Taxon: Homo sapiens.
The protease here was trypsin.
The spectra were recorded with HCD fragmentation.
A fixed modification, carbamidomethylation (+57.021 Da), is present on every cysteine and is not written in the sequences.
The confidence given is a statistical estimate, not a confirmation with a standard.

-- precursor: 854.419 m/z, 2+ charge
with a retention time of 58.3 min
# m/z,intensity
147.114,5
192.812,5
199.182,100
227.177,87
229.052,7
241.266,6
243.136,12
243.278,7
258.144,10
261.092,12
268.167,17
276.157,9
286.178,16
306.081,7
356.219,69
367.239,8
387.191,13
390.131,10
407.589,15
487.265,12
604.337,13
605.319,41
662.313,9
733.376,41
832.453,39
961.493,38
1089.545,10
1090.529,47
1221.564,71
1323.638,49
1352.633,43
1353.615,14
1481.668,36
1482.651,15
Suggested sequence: LLEMMEEVQ(+0.98)SLQEK
P(correct): 0.50
Next best: LLEMMEEVQSLQ(+0.98)EK - 0.45
The fragments leave the site open.
Source protein: Myotubularin-related protein 12 (MTMR12, Q9C0I1)
Residues: 664-677
Peak labels for the first candidate: 147.114 y1; 199.182 a2; 227.177 b2; 243.136 int LE; 258.144 y2-H2O; 261.092 int EM; 276.157 y2; 356.219 b3; 387.191 y3-NH3; 487.265 b4; 604.337 y5; 733.376 y6; 832.453 y7; 961.493 y8; 1090.529 y9; 1221.564 y10; 1352.633 y11; 1481.668 y12